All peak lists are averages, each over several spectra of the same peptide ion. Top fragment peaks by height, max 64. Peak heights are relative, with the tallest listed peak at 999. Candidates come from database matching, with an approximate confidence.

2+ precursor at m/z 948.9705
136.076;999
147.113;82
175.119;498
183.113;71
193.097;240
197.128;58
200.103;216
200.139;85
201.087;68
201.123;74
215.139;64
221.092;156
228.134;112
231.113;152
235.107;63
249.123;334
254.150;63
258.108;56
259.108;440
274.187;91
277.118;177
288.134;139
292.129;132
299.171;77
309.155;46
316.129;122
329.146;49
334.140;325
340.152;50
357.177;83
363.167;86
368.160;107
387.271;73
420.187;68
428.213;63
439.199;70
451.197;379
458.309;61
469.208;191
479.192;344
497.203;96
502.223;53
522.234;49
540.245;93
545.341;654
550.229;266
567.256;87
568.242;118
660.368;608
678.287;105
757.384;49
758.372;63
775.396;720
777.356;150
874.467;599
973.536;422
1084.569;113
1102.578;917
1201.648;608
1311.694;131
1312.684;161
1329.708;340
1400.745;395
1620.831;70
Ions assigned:
136.076  imm(Y)
1102.578  y10
775.396  y7
545.341  y5
660.368  y6
1201.648  y11
874.467  y8
175.119  y1
259.108  b2-H2O
973.536  y9
1400.745  y13
479.192  b4-H2O
1329.708  y12
249.123  a2
334.140  b3
550.229  b5-H2O
193.097  internal GY-CO
200.103  internal AQ
469.208  a4
277.118  b2
1312.684  y12-NH3
221.092  internal GY
777.356  b7-H2O
292.129  internal GYA
1311.694  y12-H2O
316.129  b3-H2O
568.242  b5
1084.569  y10-H2O
228.134  internal QV
368.160  internal FGY
678.287  b6-H2O
497.203  b4
540.245  a5
274.187  y2
363.167  internal YAQ
200.139  internal QV-CO
357.177  internal QVE
299.171  internal AQV
387.271  y3
439.199  internal FGYA
1620.831  y15
420.187  internal GYAQ
235.107  internal YA
428.213  internal AQVE
758.372  y7-NH3
458.309  y4
757.384  y7-H2O
Best hit: EFGYAQVEVVN(deam)DSALVR
Confidence: 99%
Competing matches: -
Mods: deamidation on N11; Matched intensity: 89%; Organism: Escherichia coli

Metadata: The sample analysed here came from Escherichia coli. The technique used to fragment the peptides was HCD.